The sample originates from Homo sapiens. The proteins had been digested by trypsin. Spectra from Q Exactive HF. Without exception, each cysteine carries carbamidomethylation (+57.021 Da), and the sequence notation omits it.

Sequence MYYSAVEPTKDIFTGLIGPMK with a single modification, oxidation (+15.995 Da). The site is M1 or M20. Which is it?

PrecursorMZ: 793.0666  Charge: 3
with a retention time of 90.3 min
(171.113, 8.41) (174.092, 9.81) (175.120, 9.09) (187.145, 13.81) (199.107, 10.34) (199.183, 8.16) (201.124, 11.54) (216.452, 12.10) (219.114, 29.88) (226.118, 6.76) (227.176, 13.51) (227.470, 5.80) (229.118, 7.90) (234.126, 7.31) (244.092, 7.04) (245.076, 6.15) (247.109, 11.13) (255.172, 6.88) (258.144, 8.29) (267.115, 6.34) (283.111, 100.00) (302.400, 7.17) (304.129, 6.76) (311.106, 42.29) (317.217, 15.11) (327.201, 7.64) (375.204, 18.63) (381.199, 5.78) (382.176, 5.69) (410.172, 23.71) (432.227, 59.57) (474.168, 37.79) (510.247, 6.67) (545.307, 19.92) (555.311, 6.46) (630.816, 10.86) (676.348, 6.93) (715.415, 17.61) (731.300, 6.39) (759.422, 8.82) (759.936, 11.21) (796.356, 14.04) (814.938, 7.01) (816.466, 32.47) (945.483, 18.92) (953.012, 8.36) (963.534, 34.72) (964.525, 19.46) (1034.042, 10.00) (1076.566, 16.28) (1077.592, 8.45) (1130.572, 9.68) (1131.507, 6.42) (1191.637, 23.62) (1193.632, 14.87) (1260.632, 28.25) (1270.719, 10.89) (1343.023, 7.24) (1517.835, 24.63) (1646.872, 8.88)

Take b2 at 311.106, y4 at 432.227 and b3 at 474.168: this evidence fits M1 and not M20. The residue carrying it is M1: M[Oxidation]YYSAVEPTKDIFTGLIGPMK.

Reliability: 99%
Peak identities:
375.204  y3
432.227  y4
545.307  y5
715.415  y7
816.466  y8
963.534  y9
1191.637  y11
1517.835  y14
759.422  y14 2+
1646.872  y15
1034.042  y19 2+
311.106  b2
474.168  b3
731.300  b6
814.938  y15-H2O 2+
247.109  b2-CH4SO
410.172  b3-CH4SO
283.111  a2
171.113  AV internal
199.107  PT internal
201.124  VE-CO internal
227.176  LI internal
229.118  VE internal
258.144  SAV internal
327.201  PTK internal
555.311  PTKDI internal